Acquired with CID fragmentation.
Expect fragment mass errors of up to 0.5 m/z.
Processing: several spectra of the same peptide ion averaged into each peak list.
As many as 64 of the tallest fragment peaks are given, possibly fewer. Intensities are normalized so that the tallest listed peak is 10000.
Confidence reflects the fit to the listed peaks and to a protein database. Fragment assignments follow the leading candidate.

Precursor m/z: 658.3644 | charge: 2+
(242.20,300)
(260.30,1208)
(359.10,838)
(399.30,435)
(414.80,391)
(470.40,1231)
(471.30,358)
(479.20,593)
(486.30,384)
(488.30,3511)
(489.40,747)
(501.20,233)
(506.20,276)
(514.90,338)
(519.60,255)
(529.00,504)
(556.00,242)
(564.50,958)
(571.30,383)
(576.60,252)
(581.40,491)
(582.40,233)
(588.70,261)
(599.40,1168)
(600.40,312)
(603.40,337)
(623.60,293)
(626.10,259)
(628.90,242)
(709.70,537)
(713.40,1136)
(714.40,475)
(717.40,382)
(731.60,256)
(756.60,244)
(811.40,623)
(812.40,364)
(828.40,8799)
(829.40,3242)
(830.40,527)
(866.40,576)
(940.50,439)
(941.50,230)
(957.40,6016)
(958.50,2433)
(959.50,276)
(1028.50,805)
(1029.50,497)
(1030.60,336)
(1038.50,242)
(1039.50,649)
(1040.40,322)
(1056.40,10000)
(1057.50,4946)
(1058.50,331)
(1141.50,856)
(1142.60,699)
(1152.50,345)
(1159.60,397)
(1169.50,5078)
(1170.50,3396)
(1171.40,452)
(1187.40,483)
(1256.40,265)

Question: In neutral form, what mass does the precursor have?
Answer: The value is 1314.714 Da, the product of (m/z − 1.00728) and 2.

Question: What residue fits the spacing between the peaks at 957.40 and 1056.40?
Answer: For a gap of 99.00, the match is valine (V), with residue mass 99.07.

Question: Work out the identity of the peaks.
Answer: y2-H2O 242.20, y2 260.30, y3 359.10, b3 399.30, y4-H2O or b8-H2O 2+ 470.40, b4 486.30, y4 488.30, y4 M+1 489.40, b5-H2O 581.40, b5 599.40, b5 M+1 600.40, y5 603.40, b6 713.40, b6 M+1 714.40, y6 717.40, b7-NH3 811.40, b7 828.40, b7 M+1 829.40, b8-NH3 940.50, b8-NH3 M+1 941.50, b8 957.40, b8 M+1 958.50, a9 1028.50, b9-H2O 1038.50, b9-NH3 1039.50, b9-NH3 M+1 1040.40, b9 1056.40, b9 M+1 1057.50, y10-H2O or a10 1141.50, b10-NH3 1152.50, y10 1159.60, b10 1169.50, b10 M+1 1170.50

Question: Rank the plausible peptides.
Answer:
#1 RELSINDEVIK [confident, 99%]

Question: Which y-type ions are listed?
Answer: y2, y3, y4, y5, y6 and y10.

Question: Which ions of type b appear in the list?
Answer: b3, b4, b5, b6, b7, b8, b9 and b10.

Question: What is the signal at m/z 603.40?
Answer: The ion y5 accounts for m/z 603.40: the last 5 residues (DEVIK), charge 1+.

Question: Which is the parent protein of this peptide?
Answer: Transcriptional regulatory protein PhoP (phoP, P23836), residues 139 to 149.